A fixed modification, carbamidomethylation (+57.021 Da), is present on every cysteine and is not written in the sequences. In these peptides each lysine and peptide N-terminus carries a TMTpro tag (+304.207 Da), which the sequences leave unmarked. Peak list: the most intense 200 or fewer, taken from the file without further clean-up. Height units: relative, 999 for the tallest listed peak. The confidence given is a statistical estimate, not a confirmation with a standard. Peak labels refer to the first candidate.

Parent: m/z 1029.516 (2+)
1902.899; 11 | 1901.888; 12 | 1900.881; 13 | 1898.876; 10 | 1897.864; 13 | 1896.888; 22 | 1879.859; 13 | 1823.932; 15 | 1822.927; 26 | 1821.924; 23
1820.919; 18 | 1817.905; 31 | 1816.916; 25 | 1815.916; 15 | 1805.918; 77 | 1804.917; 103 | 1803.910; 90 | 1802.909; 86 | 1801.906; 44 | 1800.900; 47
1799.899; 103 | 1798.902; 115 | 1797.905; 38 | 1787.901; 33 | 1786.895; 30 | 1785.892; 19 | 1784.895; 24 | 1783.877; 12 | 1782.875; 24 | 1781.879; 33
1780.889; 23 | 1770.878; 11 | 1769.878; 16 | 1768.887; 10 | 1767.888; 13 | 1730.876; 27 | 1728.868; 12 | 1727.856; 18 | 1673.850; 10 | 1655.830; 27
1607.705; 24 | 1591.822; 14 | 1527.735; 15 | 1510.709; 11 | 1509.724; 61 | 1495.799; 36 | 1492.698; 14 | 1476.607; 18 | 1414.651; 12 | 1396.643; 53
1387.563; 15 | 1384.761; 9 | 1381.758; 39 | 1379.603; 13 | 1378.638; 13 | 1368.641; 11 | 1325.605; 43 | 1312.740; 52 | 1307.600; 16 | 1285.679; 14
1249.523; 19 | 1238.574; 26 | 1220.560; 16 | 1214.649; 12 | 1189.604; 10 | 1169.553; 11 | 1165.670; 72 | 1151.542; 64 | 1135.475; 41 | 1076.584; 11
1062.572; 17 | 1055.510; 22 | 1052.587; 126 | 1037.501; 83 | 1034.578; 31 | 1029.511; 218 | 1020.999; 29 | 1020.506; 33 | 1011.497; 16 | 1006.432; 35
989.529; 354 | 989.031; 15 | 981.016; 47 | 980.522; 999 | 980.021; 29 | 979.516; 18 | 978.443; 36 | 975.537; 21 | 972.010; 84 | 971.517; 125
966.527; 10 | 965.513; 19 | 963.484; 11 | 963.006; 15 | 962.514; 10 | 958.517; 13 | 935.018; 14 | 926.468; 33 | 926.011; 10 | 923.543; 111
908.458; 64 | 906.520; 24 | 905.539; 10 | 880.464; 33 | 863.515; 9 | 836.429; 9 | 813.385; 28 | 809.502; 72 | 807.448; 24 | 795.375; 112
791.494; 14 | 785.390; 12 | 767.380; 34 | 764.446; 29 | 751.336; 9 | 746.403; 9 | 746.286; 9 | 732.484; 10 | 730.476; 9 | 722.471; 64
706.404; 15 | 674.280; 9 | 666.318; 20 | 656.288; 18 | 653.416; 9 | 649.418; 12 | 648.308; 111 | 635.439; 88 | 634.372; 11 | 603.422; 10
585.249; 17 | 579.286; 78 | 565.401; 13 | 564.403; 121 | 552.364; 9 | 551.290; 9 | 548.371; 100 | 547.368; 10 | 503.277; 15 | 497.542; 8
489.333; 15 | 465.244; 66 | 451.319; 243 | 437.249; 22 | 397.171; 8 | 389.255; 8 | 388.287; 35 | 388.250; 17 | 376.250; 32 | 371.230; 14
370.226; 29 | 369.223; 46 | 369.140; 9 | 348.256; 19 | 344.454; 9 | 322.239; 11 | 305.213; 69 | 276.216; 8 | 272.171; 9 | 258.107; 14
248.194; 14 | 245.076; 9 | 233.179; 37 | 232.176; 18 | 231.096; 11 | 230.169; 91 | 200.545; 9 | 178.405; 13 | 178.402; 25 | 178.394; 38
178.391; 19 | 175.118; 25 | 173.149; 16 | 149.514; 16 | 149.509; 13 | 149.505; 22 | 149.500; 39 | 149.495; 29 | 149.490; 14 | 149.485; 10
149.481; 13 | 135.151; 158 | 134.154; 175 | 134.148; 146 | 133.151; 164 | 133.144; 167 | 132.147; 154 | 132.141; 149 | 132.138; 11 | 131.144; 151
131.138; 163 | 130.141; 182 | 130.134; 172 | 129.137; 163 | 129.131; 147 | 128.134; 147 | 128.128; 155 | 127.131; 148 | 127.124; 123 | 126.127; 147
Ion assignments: 451.32 y1+ | 564.40 y2+ | 635.44 y3+ | 722.47 y4+ | 809.50 y5+ | 923.54 y6+ | 1052.59 y7+ | 1165.67 y8+ | 1312.74 y9+ | 465.24 b1+ | 579.29 b2+ | 746.29 b3+ | 1006.43 b5+ | 1135.48 b6+ | 1249.52 b7+ | 1607.71 b11+ | 791.49 y5-H2O+ | 905.54 y6-H2O+ | 906.52 y6-NH3+ | 1034.58 y7-H2O+ | 1381.76 y10-H3PO4+ | 1495.80 y11-H3PO4+ | 648.31 b3-H3PO4+ | 795.38 b4-H3PO4+ | 908.46 b5-H3PO4+ | 1037.50 b6-H3PO4+ | 1151.54 b7-H3PO4+ | 1238.57 b8-H3PO4+ | 1325.61 b9-H3PO4+ | 1396.64 b10-H3PO4+ | 1476.61 b10-H2O+ | 1509.72 b11-H3PO4+ | 437.25 a1+ | 551.29 a2+ | 978.44 a5+ | 980.52 precursor-H3PO4++ | 1020.51 precursor-H2O++ | 1029.51 precursor++ | 305.21 cleaved tag | 126.13 tag reporter | 127.12 tag reporter | 127.13 tag reporter | 128.13 tag reporter | 128.13 tag reporter | 129.13 tag reporter | 129.14 tag reporter | 130.13 tag reporter | 130.14 tag reporter | 131.14 tag reporter | 131.14 tag reporter | 132.14 tag reporter | 132.14 tag reporter | 132.15 tag reporter | 133.14 tag reporter | 133.15 tag reporter | 134.15 tag reporter | 134.15 tag reporter | 135.15 tag reporter | 981.02 precursor-H3PO4++ 13C | 1021.00 precursor-H2O++ 13C
Leading candidate: CNS(+79.97)FIENSSALK
ID confidence: very high, 99%
Close rivals: none in contention
Theoretical neutral mass: 2057.0150 Da; Backbone bonds with an ion: 11 of 11; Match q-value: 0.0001; Source protein: Rho family-interacting cell polarization regulator 2 (RIPOR2, Q9Y4F9); Residues: 35-46; Species: Homo sapiens; Neutral mass: 2057.017 Da; Stretches of unproven order: none

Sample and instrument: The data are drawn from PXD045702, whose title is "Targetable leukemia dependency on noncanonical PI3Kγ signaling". The sample is from Homo sapiens. The sample: extract: phosphopeptide enrichment (Fe-NTA). Protein cleavage by trypsin. Fragmentation was carried out by HCD, with Orbitrap Fusion Lumos as the instrument.